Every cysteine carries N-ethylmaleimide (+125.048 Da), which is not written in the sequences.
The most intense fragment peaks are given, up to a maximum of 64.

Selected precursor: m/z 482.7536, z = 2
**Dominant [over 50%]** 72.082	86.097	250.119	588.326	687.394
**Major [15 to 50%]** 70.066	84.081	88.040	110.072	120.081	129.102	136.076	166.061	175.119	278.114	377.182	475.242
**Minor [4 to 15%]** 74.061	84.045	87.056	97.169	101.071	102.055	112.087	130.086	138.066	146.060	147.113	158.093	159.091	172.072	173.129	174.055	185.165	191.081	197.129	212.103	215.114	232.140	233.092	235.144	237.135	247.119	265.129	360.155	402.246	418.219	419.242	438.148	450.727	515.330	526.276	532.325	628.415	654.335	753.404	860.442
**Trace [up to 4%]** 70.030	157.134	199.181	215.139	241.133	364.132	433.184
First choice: NYVLGWGR
Certainty: confident
Other candidates: none in contention
Modified residues: none
Elemental formula: C45H65N13O11
Matched intensity: 55%
Bonds covered: 6 of 7
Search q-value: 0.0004
Order taken from the database: N1-Y2
Fragment matches:
- 86.097: immonium L/I
- 250.119: a2
- 588.326: y5
- 687.394: y6
- 72.082: immonium V
- 136.076: immonium Y
- 475.242: y4
- 377.182: b3
- 278.114: b2
- 175.119: y1
- 87.056: a1
- 232.140: y2
- 159.091: immonium W
- 158.093: y1-NH3
- 418.219: y3
- 112.087: immonium R-NH3
- 360.155: b3-NH3
- 215.114: y2-NH3

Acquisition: The sample material stems from Drosophila melanogaster. Experimental condition: strain: S2R+; material: cells; genotype: control knockdown (lacZ dsRNA). Proteins were digested with trypsin. Fragment spectra were generated by HCD and measured on Q Exactive Plus.